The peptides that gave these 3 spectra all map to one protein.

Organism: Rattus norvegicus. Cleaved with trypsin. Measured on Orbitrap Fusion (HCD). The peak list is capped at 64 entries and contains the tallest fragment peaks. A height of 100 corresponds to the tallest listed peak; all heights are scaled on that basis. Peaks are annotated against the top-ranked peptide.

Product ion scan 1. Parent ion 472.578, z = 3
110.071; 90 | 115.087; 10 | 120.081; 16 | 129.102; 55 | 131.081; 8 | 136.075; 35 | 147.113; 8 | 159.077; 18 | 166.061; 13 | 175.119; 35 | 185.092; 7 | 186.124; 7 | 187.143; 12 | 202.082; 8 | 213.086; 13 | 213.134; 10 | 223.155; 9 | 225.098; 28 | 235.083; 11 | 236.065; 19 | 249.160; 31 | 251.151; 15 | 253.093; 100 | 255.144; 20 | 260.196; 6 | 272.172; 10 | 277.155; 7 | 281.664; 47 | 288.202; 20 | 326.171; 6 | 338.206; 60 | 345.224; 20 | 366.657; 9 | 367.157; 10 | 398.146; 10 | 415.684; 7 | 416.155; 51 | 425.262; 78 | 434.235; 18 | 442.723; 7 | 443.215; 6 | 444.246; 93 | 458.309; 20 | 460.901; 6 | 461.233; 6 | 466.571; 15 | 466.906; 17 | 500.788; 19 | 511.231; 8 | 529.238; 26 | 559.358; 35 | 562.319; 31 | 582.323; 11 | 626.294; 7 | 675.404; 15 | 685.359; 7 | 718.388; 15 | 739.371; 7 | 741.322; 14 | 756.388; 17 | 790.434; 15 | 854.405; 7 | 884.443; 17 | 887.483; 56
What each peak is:
y1 +R 175.119
y2 +I 288.202
y3 +H 425.262
y3(2+) 213.134
y4 +H 562.319
y4(2+) 281.664
y5 +L 675.404
y5(2+) 338.206
y6 +D 790.434
y7 +P 887.483
y7(2+) 444.246
y8(2+) +L 500.788
y9(2+) +Y 582.323
y10(3+) +H 434.235
b2 +DH 253.093
b3 +Y 416.155
b4 +L 529.238
b5 +P 626.294
b6 +D 741.322
b7 +L 854.405
b2-H2O 235.083
b3-H2O 398.146
b4-H2O 511.231
a2 225.098
prec-H2O(3+) 466.571
prec-NH3(3+) 466.906
PD-CO internal 185.092
PD internal 213.086
LH-CO internal 223.155
YL-CO internal 249.160
LH internal 251.151
YL internal 277.155
LPD internal 326.171
imm H 110.071
imm Y 136.075
Hits:
  DHYLPDLHHIR (high)

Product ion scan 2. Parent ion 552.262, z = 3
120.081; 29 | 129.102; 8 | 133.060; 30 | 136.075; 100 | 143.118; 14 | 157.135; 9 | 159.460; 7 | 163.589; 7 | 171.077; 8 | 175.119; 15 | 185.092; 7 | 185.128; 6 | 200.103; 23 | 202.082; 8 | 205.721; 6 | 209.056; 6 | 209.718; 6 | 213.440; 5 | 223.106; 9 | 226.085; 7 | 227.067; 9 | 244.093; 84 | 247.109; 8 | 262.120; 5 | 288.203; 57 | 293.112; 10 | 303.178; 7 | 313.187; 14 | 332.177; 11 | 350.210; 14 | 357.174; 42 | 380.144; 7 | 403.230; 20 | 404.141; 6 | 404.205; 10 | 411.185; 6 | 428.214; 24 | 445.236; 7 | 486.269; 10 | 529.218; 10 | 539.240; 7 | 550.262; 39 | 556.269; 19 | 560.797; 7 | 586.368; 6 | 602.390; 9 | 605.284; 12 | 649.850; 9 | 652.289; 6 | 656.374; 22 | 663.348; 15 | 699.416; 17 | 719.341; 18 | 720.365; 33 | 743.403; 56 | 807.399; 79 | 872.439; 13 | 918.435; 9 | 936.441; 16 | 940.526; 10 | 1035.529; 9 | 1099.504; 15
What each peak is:
y1 +R 175.119
y2 +L 288.203
y3 +D 403.230
y4 +M(ox) 550.262
y5 +L 663.348
y5(2+) 332.177
y6 +G 720.365
y7 +S 807.399
y7(2+) 404.205
y8 +E 936.441
y9 +Y 1099.504
b2 +DQ 244.093
b3 +L 357.174
b4 +A 428.214
b5 +Q 556.269
b6 +Y 719.341
y4-CH4SO 486.269
y6-CH4SO 656.374
y7-CH4SO 743.403
y8-CH4SO 872.439
y8-H2O 918.435
y10-H2O(2+) 605.284
b2-H2O 226.085
b2-NH3 227.067
b4-NH3 411.185
b5-NH3 539.240
LA-CO internal 157.135
LA internal 185.128
AQ internal 200.103
YE internal 293.112
QLA internal 313.187
YES internal 380.144
imm Y 136.075
Hits:
  DQLAQYESGLM(ox)DLR (high)

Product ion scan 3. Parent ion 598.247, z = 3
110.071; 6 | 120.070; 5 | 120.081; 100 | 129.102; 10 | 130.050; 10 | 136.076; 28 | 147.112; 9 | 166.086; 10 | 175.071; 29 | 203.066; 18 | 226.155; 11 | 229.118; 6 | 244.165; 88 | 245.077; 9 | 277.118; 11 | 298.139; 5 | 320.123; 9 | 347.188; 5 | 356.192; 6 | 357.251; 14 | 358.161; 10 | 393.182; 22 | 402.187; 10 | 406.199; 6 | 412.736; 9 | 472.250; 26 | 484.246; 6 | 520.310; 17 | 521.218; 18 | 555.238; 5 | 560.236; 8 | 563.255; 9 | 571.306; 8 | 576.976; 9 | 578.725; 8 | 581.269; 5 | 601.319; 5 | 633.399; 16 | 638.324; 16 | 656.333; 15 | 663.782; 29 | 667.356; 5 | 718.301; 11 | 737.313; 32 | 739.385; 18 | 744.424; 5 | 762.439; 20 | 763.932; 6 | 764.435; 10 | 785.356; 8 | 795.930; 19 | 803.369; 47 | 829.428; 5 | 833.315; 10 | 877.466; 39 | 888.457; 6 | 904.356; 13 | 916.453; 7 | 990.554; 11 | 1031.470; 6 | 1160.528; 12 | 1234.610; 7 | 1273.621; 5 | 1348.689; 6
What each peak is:
y4 555.238
y5 +Y 718.301
y6 +D 833.315
y7 +A 904.356
y8(2+) +H 521.218
y9(2+) +D 578.725
y11(2+) +GL 663.782
y12(2+) +F 737.313
b3 +DGF 320.123
imm H 110.071
imm F 120.081
imm Y 136.076
Hits:
  DGFFGLDHADYYGC(cam)R (fairly high)
Probably mixed in: DSLRPSM(ox)IDELYLPK [z=3] - y1 147.112, b2 203.066, y2 244.165, y3 357.251, b4 472.250, y4 520.310, y5 633.399, b6 656.333, y6 762.439, b7 803.369, y7 877.466, b8 916.453, y8 990.554, b10 1160.528

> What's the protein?
Laminin subunit alpha-5 (Lama5, F1MAN8).